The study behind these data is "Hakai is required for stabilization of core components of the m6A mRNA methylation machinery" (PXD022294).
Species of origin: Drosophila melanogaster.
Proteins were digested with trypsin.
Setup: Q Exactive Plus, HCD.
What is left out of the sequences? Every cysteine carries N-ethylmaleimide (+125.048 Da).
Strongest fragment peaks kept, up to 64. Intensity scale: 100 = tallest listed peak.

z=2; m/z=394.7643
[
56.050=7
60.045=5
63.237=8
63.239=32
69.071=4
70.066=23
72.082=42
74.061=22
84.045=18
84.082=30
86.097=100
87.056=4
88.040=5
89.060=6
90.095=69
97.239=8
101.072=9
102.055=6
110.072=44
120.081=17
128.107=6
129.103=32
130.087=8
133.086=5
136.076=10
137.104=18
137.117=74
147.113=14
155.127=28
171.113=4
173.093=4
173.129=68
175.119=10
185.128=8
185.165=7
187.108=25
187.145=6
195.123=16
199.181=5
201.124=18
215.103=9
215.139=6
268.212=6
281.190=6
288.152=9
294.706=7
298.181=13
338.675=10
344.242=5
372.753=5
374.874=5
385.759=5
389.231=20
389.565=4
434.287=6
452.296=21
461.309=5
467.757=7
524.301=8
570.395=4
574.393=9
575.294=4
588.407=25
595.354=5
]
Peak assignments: 155.127 y1; 268.212 y2; 452.296 y4; 588.407 y5; 294.706 y5²⁺; 344.242 y6²⁺; 201.124 b2; 434.287 b4; 137.117 y1-H2O; 570.395 y5-H2O; 74.061 a1; 173.129 a2; 385.759 precursor-H2O²⁺; 60.045 imm(S); 70.066 imm(P); 72.082 imm(V); 86.097 imm(L/I)
Proposed peptide: TVK[Label:13C(6)15N(2)]PSLK[Label:13C(6)15N(2)] [85%]
Molecular formula: C23[13C]12H65N5[15N]4O10
Precursor mass error: +0.3 ppm
Matched intensity: 45%
Bond coverage: 6 of 6
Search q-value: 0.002
Protein match: MAU2 chromatid cohesion factor homolog (Mau2, Q9VFC0)
Location: 239-245